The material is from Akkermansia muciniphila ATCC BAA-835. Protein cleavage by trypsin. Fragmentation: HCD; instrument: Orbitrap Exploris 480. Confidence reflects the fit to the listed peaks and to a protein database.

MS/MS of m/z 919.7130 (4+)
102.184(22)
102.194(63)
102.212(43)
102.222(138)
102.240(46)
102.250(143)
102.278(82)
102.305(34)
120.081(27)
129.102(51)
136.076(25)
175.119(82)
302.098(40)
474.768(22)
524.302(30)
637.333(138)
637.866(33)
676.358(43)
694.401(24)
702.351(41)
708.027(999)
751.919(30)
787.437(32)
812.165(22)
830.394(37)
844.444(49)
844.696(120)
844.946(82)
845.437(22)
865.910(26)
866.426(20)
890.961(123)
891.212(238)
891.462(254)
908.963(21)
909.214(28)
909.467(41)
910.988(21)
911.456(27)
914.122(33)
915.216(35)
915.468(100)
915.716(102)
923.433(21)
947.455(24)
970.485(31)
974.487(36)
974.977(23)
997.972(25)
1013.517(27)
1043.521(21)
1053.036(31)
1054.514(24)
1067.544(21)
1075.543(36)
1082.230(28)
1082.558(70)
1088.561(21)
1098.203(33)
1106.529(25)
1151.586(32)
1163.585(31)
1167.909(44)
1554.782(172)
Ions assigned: 120.081: imm. F, 136.076: imm. Y, 175.119: y(1), 302.098: b(3), 637.333: y(16)^3, 676.358: y(11)^2, 708.027: y(18)^3, 844.444: y(29)^4, 844.696: y(29)^4+i, 844.946: y(29)^4+2i, 890.961: y(31)^4, 891.212: y(31)^4+i, 891.462: y(31)^4+2i, 915.216: precursor-H2O^4, 915.468: precursor-H2O^4+i, 915.716: precursor-H2O^4+2i, 970.485: y(25)^3, 1043.521: b(28)^3, 1075.543: b(10)-NH3, 1167.909: b(31)^3, 1554.782: b(14)
Candidates:
* DGELPVRPEVFLSDPDSVRTDRDNGVYVYPLR (prob. 60%)
* other (prob. 40%)
Neutral mass: 3674.823 Da